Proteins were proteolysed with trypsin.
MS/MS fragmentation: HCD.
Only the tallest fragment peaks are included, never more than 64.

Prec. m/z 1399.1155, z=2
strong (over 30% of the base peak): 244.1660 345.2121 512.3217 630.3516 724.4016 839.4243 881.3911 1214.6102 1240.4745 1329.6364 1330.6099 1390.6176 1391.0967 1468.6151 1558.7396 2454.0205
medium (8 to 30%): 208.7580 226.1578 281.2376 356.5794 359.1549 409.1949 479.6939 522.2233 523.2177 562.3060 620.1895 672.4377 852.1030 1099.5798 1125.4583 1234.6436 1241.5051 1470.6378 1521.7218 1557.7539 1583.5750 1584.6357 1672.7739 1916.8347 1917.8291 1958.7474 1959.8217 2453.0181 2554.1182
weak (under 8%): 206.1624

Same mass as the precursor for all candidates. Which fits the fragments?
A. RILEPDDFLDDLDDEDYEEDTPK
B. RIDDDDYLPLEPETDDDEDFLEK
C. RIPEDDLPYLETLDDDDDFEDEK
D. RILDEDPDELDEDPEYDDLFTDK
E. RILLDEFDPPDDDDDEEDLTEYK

A, peptide RILEPDDFLDDLDDEDYEEDTPK. The counts of b and y ions that match are 16 for A, 2 for B, 1 for C, 1 for D and 1 for E.

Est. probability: 0.99
Ion assignments:
ion	m/z
b7+	839.4243
y2+	244.1660
precursor-NH3++	1390.6176
y7+	881.3911
b10+	1214.6102
b11+	1329.6364
y12+	1468.6151
b6+	724.4016
b4+	512.3217
y10+	1240.4745
b20+ isotope	2454.0205
y3+	345.2121
b16+ isotope	1917.8291
b13+	1557.7539
b20+	2453.0181
b14+	1672.7739
b16+	1916.8347
y9+	1125.4583
b9+	1099.5798
y2-H2O+	226.1578